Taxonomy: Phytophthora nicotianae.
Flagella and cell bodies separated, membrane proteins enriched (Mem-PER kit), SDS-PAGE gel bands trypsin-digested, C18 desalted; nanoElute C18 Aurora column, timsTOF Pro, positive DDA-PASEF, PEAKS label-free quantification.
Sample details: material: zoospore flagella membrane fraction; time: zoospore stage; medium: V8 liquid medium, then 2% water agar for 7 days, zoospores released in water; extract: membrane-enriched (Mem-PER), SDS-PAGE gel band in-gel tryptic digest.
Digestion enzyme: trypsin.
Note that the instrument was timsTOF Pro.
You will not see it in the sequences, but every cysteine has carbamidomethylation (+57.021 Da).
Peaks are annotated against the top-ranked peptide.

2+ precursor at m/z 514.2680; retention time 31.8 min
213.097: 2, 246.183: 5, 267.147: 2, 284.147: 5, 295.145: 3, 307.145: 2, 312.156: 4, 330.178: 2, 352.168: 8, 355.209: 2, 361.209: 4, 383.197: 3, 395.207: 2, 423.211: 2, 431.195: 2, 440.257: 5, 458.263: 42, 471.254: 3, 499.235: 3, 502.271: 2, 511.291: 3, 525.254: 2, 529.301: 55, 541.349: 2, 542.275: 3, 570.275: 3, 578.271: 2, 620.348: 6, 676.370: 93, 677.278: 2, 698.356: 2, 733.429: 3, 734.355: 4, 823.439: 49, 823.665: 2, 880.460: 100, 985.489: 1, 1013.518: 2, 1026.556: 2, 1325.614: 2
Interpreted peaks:
ion	m/z
y2	246.183
int(FF)	295.145
int(PDV)	312.156
y6-NH3++	330.178
b3	352.168
y3	361.209
int(APDV)	383.197
int(FAPD)	431.195
y4-H2O	440.257
y4	458.263
b4	499.235
y5-H2O	511.291
y5	529.301
a5	542.275
b5	570.275
y6	676.370
y7	823.439
y8	880.460
Peptide call: FGFFAPDVK
Posterior probability: 0.99
Also possible: none in contention
Monoisotopic mass: 1026.5175 Da; Mass error: +3.9 ppm; Explained intensity: 88%; Bond coverage: 7 of 8; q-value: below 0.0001; Precursor neutral mass: 1026.521 Da; Order not fixed by the main ion series: V8-K9